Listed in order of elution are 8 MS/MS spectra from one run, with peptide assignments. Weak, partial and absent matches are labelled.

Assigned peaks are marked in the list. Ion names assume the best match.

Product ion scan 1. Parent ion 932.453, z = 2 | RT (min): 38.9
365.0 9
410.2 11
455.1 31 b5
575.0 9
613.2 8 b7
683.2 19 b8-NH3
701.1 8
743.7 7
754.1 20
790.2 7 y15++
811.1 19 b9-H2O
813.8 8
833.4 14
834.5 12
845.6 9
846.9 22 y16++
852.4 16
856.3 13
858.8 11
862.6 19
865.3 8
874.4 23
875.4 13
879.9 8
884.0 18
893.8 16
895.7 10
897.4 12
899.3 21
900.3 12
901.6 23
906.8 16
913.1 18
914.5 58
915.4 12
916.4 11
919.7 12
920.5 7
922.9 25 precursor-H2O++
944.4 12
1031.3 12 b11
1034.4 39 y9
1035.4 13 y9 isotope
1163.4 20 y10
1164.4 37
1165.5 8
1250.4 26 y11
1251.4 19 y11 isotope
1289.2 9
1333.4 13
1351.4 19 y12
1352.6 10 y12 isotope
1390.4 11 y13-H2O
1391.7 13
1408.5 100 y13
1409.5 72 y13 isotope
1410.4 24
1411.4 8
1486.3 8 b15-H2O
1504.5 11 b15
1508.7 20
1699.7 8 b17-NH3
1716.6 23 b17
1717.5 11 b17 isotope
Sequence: AVNAVGTSEN[Deamidated]SQESEVIK isolated at M+1
Match probability: 75%
Next best: AVNAVGTSENSQ[Deamidated]ESEVIK isolated at M+1, probability 10%

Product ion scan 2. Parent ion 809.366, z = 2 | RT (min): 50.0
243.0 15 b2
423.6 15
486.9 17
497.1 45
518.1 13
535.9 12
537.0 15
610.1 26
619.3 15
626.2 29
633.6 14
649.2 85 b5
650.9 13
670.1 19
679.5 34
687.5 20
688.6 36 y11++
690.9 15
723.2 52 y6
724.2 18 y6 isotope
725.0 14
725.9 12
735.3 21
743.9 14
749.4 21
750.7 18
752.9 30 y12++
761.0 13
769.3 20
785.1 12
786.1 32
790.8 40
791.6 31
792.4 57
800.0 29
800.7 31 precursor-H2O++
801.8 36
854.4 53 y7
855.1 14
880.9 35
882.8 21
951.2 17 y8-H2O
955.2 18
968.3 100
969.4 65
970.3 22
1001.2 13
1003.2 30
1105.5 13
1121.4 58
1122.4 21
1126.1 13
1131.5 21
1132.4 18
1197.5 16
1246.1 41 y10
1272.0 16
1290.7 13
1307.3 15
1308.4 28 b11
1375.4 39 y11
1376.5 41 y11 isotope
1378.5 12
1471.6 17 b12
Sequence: LEENYN[Deamidated]MNDALYK
Match probability: 50%
Next best: LEEN[Deamidated]YNMNDALYK, probability 30%; anything else, probability 20%
Positional isomers that this scan does not fully resolve.

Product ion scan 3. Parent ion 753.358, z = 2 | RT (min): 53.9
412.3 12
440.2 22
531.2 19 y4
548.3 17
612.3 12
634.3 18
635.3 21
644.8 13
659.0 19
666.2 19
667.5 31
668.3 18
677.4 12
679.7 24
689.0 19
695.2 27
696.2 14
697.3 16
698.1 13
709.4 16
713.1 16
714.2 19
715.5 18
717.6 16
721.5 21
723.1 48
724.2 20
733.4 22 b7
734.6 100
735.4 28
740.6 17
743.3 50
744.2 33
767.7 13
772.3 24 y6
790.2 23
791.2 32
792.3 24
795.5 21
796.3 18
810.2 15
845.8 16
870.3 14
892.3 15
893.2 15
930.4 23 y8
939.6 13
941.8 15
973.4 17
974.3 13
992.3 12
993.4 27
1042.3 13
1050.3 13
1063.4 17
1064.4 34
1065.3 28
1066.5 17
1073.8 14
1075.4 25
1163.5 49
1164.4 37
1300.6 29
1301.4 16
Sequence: EDQAMSAIQDLQR isolated at M+1
Match probability: 25%
Next best: anything else, probability 75%

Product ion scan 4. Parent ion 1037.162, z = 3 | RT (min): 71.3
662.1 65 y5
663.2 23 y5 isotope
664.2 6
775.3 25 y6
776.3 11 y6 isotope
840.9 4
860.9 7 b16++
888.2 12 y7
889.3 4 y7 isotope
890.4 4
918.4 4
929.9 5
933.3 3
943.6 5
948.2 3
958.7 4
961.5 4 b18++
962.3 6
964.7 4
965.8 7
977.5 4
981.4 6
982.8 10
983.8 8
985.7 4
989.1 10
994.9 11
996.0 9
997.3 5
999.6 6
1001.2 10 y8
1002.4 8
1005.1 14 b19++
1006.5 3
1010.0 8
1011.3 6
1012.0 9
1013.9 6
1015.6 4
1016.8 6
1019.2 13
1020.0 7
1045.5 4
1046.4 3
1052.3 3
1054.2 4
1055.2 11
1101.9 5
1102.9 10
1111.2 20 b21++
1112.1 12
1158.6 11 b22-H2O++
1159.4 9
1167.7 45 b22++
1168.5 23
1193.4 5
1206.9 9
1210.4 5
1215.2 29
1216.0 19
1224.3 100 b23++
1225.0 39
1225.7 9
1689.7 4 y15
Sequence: DGVHDIPEDAQLETAENSSVIIIPEC[Carbamidomethyl]TR isolated at M+1
Match probability: 70%
Next best: DGVHDIPEDAQLETAEN[Deamidated]SSVIIIPEC[Carbamidomethyl]TR, probability 10%; anything else, probability 20%
Deamidation and a 13C precursor both add about 1 Da.

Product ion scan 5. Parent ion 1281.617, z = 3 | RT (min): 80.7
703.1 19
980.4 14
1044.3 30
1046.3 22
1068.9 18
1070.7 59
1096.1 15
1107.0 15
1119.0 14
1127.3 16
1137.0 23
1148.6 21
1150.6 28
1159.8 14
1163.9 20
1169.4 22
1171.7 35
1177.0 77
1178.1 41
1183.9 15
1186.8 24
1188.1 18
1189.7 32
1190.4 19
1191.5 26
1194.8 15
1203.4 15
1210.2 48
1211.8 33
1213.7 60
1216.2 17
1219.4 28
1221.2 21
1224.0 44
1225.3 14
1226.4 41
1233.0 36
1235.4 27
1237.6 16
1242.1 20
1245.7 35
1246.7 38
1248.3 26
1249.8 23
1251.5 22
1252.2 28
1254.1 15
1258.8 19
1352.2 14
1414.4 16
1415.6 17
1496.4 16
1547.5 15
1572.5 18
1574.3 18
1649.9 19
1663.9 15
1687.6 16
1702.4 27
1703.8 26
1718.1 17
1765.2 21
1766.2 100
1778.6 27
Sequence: no peptide assigned

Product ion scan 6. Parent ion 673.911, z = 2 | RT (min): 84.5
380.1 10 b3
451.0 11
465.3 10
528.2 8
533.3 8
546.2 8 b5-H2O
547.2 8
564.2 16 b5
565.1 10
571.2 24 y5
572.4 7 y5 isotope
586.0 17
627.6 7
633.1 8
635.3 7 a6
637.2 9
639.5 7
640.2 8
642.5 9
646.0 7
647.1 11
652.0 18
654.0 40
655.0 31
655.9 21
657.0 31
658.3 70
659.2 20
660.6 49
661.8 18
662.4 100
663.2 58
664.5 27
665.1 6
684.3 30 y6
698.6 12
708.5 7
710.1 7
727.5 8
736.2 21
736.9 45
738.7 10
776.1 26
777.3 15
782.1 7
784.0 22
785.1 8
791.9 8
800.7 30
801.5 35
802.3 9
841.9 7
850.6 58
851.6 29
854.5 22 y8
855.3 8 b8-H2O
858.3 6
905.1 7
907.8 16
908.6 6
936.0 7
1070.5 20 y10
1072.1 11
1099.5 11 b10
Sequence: YLCLAVLPLITK
Match probability: 65%
Next best: anything else, probability 35%

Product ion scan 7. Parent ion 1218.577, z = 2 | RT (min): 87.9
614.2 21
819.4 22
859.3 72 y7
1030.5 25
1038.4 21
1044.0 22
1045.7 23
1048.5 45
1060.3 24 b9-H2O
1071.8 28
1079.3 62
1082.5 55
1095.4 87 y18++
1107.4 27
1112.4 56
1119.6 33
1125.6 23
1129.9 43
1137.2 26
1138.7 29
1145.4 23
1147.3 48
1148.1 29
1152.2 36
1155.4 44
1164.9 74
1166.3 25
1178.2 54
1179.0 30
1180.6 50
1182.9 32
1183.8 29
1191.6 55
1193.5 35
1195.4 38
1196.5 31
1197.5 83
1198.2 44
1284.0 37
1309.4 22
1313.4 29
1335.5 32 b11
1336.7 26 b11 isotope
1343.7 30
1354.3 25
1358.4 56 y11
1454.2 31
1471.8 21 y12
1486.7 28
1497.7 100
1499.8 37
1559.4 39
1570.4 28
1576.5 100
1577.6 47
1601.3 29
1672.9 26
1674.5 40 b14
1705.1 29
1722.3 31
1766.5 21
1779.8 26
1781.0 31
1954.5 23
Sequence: VFEEMN[Deamidated]VDLQEELPSLWNSR
Match probability: 35%
Next best: anything else, probability 65%

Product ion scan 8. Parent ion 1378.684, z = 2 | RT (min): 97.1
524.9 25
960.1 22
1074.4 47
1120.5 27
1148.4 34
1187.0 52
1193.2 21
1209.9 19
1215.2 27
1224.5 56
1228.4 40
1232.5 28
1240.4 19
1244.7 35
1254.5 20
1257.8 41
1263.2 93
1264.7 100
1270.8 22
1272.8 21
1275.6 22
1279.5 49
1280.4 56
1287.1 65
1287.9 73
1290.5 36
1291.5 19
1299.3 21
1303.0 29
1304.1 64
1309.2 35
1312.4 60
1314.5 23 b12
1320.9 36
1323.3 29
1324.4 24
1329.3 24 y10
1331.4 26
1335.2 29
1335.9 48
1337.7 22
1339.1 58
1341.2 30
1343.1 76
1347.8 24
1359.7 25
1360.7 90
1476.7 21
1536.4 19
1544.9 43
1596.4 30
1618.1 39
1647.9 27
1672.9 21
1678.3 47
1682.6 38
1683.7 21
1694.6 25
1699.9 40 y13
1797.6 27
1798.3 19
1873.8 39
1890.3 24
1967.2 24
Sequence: LQTGSEKAELQELNARLYDYVC[Carbamidomethyl]R
Match probability: 80%
Next best: anything else, probability 20%

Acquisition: Protein cleavage by trypsin. Fragmentation = CID. Fragment masses are of low resolution, good to about 0.5 m/z.